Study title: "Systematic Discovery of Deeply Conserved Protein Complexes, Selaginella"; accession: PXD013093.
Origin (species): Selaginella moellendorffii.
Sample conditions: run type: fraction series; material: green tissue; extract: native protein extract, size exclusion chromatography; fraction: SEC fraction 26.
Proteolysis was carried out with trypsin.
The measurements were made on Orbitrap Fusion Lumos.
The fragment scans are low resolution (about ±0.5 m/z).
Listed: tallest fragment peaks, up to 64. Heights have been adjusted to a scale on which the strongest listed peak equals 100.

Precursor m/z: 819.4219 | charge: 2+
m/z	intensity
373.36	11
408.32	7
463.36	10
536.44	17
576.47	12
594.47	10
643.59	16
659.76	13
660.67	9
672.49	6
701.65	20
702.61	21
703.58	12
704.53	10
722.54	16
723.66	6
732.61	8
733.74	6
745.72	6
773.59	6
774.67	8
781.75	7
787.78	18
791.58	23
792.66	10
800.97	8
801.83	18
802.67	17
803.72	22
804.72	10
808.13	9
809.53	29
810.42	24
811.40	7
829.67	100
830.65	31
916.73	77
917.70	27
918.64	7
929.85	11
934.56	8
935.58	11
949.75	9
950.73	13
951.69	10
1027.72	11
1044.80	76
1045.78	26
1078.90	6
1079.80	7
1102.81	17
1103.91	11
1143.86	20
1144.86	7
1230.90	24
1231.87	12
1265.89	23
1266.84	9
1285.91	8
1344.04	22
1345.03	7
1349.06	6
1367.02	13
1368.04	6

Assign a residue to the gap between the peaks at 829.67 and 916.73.
The observed gap, 87.06, agrees with the residue mass of serine (S), 87.03.

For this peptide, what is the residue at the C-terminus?
Residue: arginine (R).

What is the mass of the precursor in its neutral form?
It comes to 1636.829 Da, via (m/z − 1.00728) × 2.

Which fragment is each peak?
373.36 -> y3, 408.32 -> b3, 536.44 -> y4, 576.47 -> b5-H2O, 594.47 -> b5, 672.49 -> y12++, 722.54 -> b6, 723.66 -> b6 isotope, 732.61 -> y6, 791.58 -> b7-H2O, 792.66 -> b7-H2O isotope, 809.53 -> b7, 829.67 -> y7, 830.65 -> y7 isotope, 916.73 -> y8, 917.70 -> y8 isotope, 1027.72 -> y9-NH3, 1044.80 -> y9, 1045.78 -> y9 isotope, 1102.81 -> b10, 1103.91 -> b10 isotope, 1143.86 -> y10, 1144.86 -> y10 isotope, 1230.90 -> y11, 1231.87 -> y11 isotope, 1265.89 -> b11, 1266.84 -> b11 isotope, 1344.04 -> y12, 1345.03 -> y12 isotope, 1367.02 -> b12, 1368.04 -> b12 isotope

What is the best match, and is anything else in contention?
FM(ox)LSVQSPPVYTPR (prob. 99%)

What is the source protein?
Phytocyanin domain-containing protein (SELMODRAFT_69294, D8R6P1), residues 1 to 14 (other genes whose proteins hold it: 1).

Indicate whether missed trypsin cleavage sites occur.
No, none.

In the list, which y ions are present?
y3, y4, y6, y7, y8, y9, y10, y11 and y12.

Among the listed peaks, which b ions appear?
b3, b5, b6, b7, b10, b11 and b12.